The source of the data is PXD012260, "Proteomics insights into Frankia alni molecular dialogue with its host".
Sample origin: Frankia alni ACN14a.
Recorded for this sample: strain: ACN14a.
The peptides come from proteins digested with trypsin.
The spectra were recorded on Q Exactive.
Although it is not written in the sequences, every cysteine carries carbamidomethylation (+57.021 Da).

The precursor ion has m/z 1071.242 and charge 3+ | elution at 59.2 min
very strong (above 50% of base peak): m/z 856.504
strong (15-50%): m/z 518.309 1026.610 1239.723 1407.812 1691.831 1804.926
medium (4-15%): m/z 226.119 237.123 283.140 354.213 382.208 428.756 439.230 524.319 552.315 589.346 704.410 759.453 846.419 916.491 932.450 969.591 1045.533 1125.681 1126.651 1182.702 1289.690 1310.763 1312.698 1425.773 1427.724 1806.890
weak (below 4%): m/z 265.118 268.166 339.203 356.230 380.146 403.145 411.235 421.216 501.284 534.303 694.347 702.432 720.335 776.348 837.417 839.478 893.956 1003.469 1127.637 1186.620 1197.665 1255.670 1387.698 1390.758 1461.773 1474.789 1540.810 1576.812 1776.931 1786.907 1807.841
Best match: TYDGPLIRPLYTADDLPAGGVGLPGLAPFVR
Probability correct: 99%
Chemical formula: C149H231N37O42; From protein: methylmalonyl-CoA mutase (mutA, Q0RFZ7); Protein positions: 53-83; Protein's organism: Frankia alni
Fragment ions: internal PAG = 226.119 | a2 = 237.123 | b2 = 265.118 | internal GPL = 268.166 | internal PAGG = 283.140 | internal LPAG = 339.203 | b3 = 380.146 | internal PAGGV = 382.208 | internal TADD = 403.145 | y8^2 = 428.756 | internal PAGGVG = 439.230 | y4-17 = 501.284 | y4 = 518.309 | y5 = 589.346 | y6 = 702.432 | y15^2 = 704.410 | y7 = 759.453 | b15-18^2 = 837.417 | y8-17 = 839.478 | b15^2 = 846.419 | y8 = 856.504 | b16-18^2 = 893.956 | b8 = 916.491 | y9 = 969.591 | y10 = 1026.610 | y11 = 1125.681 | y12 = 1182.702 | y13 = 1239.723 | b11 = 1289.690 | y14 = 1310.763 | y15 = 1407.812 | b13 = 1461.773 | b14 = 1576.812 | b15 = 1691.831 | a16 = 1776.931 | b16-18 = 1786.907 | b16 = 1804.926